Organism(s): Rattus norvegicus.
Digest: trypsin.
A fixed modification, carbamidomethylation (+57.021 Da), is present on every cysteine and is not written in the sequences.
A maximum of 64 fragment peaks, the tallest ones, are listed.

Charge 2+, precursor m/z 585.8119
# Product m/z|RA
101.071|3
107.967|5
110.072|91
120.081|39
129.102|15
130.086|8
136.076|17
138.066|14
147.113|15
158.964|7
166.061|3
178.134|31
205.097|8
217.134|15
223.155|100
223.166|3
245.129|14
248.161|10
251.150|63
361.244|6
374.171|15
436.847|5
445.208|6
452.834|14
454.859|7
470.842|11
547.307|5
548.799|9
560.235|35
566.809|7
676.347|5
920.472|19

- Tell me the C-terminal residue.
  K (lysine).

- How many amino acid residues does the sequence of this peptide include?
  10 amino acid residues.

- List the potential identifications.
  HLPFEADITK
Match confidence: almost certain, 99%
Runners-up: none found

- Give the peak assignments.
  * 223.155 = a2
* 110.072 = imm H
* 251.150 = b2
* 120.081 = imm F
* 560.235 = int(PFEAD)
* 920.472 = y8
* 217.134 = int(PF-CO)
* 374.171 = int(PFE)
* 147.113 = y1
* 129.102 = y1-H2O
* 245.129 = int(PF)
* 248.161 = y2
* 130.086 = y1-NH3
* 361.244 = y3
* 445.208 = int(PFEA)
* 676.347 = y6
* 547.307 = y5

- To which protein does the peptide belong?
  Beta-glucuronidase (Gusb, P06760), residues 146 to 155.

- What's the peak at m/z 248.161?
  The signal at m/z 248.161 corresponds to y2, namely the last 2 residues (TK), charge 1+.